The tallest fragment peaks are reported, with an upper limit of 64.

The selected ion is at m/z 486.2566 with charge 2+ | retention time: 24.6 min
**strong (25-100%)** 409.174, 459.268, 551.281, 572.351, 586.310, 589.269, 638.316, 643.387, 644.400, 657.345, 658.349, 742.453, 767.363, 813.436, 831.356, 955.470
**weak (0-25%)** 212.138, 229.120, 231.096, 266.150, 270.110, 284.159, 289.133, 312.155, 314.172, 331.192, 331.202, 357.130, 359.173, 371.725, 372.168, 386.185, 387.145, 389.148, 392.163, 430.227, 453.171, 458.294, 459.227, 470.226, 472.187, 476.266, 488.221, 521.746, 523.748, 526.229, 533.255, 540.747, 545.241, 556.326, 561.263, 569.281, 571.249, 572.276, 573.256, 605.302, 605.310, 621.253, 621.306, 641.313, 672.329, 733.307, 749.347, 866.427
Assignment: GTGVAPQWR 0.90
Calculated monoisotopic mass: 970.4985 Da
Precursor error: +0.2 ppm
Bond coverage: 3 of 8
Neutral mass: 970.499 Da
Fragment assignments: y4-NH3 = 569.281 | y4 = 586.310 | y5 = 657.345 | y7 = 813.436

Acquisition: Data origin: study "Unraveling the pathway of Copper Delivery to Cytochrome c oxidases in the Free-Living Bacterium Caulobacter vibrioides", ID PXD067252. Species of origin: Caulobacter vibrioides NA1000. Sample details: strain: NA1000; material: whole cells. Proteolytic enzyme: trypsin. Measured on timsTOF Pro.